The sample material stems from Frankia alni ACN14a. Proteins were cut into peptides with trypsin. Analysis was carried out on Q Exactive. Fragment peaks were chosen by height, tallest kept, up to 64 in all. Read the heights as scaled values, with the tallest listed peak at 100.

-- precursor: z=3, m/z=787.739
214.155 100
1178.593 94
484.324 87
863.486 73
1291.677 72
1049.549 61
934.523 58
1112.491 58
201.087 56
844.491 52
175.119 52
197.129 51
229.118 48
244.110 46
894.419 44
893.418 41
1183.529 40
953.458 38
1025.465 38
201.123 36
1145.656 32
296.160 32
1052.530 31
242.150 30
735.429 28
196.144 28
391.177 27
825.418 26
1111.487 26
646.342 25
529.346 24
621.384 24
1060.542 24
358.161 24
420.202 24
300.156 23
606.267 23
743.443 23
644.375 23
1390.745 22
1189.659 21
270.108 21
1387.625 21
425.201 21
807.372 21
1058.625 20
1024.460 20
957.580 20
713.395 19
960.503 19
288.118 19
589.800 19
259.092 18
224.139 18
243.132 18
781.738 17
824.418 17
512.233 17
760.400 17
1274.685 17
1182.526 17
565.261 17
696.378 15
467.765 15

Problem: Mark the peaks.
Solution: 175.119 [y1] | 484.324 [y4] | 621.384 [y5] | 735.429 [y6] | 863.486 [y8] | 934.523 [y9] | 467.765 [y9^2] | 1049.549 [y10] | 1178.593 [y11] | 589.800 [y11^2] | 1291.677 [y12] | 646.342 [y12^2] | 1390.745 [y13] | 760.400 [y14^2] | 960.503 [y18^2] | 1060.542 [y20^2] | 242.150 [b2] | 224.139 [b2-H2O] | 296.160 [b3-NH3] | 425.201 [b4-NH3] | 512.233 [b5-NH3] | 824.418 [b8-H2O] | 953.458 [b9-H2O] | 1052.530 [b10-H2O] | 214.155 [a2] | 781.738 [prec-H2O^3] | 201.087 [int(AE)] | 201.123 [int(EV-CO)] | 229.118 [int(EV)] | 243.132 [int(LE)] | 259.092 [int(EE)] | 270.108 [int(AES-H2O)] | 288.118 [int(AES)] | 358.161 [int(EEV)] | 420.202 [int(ANHP)]

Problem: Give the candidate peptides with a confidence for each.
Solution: QIAESALEEVIEDAGANHPIVR
Confidence in the match: very strong

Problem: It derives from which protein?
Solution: Uncharacterized protein (FRAAL2859, Q0RLV1), residues 100 to 121.